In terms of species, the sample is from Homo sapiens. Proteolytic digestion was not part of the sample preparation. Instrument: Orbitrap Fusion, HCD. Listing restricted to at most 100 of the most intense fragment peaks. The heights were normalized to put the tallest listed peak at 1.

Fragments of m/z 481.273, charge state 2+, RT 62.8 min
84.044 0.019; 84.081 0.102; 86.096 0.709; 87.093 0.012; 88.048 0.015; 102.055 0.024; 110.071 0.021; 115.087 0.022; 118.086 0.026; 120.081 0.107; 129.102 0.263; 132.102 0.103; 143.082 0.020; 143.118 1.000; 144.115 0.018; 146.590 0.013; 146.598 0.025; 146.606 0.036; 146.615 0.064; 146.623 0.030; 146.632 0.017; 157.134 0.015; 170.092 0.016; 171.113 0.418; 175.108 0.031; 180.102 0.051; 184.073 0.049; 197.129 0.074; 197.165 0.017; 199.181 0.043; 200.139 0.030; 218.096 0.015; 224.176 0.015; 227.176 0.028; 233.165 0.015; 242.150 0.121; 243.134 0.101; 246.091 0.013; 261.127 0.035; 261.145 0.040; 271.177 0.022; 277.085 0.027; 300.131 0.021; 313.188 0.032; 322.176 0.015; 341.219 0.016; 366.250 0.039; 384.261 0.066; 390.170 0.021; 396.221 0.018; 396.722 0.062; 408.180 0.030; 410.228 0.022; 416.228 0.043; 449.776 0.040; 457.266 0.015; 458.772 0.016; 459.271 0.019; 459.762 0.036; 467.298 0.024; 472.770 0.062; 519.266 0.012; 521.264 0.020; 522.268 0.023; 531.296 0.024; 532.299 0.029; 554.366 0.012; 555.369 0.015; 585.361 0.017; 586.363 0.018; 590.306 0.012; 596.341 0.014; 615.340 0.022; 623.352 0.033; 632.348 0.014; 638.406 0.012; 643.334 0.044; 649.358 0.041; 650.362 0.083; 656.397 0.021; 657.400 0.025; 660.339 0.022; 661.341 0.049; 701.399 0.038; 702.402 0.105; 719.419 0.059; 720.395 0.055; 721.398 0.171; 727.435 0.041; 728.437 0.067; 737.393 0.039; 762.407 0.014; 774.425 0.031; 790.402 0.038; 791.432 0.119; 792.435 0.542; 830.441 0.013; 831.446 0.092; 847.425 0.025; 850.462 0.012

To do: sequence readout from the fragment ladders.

The precursor, m/z 481.273 with charge state 2+, has neutral mass 960.531 Da.

Reading the y ions from the C-terminus, with water plus a proton (19.018) as the start:
y1 132.102: +113.084 = L/I
y2 261.145: +129.043 = E
y3 408.180: +147.035 = M(+15.99)
y4 521.264: +113.084 = L/I
y5 649.358: +128.094 = K
y6 720.395: +71.037 = A
y7 791.432: +71.037 = A
Mass difference, last y ion to MH+: 170.11 = maybe A + V, or G + L/I; order not shown

b-ion ladder, read starting at the N-terminus, from a single proton (1.007):
b2 171.113: +170.106 = maybe A + V, or G + L/I; order not shown
b3 242.150: +71.037 = A
b4 313.188: +71.038 = A
b6 554.366: +241.178 = maybe K + L/I; order not shown
b7 701.399: +147.033 = M(+15.99)
b8 830.441: +129.042 = E
(MH+ - H2O) less the final b ion: 113.09 = L/I

Result: {170.106}AAKLM[Oxidation]EL, incomplete where a mass is shown. Leu and Ile weigh the same, so both are written L.

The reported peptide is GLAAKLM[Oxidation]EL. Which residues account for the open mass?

The gap of 170.106 is GL, calculated 170.106.
Peptide mass: 960.531 Da (calculated).

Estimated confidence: 99%
Ions assigned: a2 = 143.118, L/I immonium = 86.096, b2 = 171.113, b3 = 242.150, y7 = 791.432, y1 = 132.102, K-NH3 immonium = 84.081, y2-H2O = 243.134, internal LAAK = 384.261, y6 = 720.395, y7-CH4SO = 727.435, y5 = 649.358, y2 = 261.145, b7 = 701.399, internal LM[Oxidation] = 261.127, b4 = 313.188, y3 = 408.180, internal AK = 200.139, internal M[Oxidation]E = 277.085, E immonium = 102.055, internal AAK = 271.177, internal AA-CO = 115.087, y6-CH4SO = 656.397, y3-H2O = 390.170, y4 = 521.264, internal AA = 143.082, E-H2O immonium = 84.044, y7^2 = 396.221, y5-CH4SO = 585.361, y4-CH4SO = 457.266, b8 = 830.441, b6 = 554.366